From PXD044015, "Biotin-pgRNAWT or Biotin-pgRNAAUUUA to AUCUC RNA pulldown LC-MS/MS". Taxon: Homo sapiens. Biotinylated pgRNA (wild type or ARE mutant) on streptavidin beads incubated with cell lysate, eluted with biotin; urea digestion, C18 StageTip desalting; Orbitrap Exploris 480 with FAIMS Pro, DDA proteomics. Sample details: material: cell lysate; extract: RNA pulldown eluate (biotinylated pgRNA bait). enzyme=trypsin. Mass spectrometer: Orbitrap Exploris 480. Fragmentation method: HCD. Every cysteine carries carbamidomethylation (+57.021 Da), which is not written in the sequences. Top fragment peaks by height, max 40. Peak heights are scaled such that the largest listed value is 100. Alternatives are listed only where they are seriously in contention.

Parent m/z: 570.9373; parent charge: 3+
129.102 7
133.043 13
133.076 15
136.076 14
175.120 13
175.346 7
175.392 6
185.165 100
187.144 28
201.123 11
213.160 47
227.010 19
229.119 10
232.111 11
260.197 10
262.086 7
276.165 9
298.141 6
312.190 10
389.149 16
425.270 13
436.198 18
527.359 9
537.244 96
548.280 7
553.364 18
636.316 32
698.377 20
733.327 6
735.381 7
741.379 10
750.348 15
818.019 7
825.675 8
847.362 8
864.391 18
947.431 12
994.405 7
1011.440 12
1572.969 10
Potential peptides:
1. LVVECVM(ox)NNVTCTR (very strong, 99%)
Calculated monoisotopic mass: 1709.7899 Da
Precursor error: +0.1 ppm
Share of listed intensity explained: 65%
Protein's organism: Homo sapiens
Neutral mass: 1709.790 Da
Annotated peaks: 133.043 (imm C(cam)), 175.120 (y1), 185.165 (a2), 201.123 (VT internal), 213.160 (b2), 229.119 (VE internal), 262.086 (M(ox)N internal), 276.165 (y2), 389.149 (VEC internal), 436.198 (y3), 537.244 (y4), 636.316 (y5), 733.327 (y6-NH3), 750.348 (y6), 847.362 (y7-NH3), 864.391 (y7), 947.431 (y8-CH4SO), 994.405 (y8-NH3), 1011.440 (y8)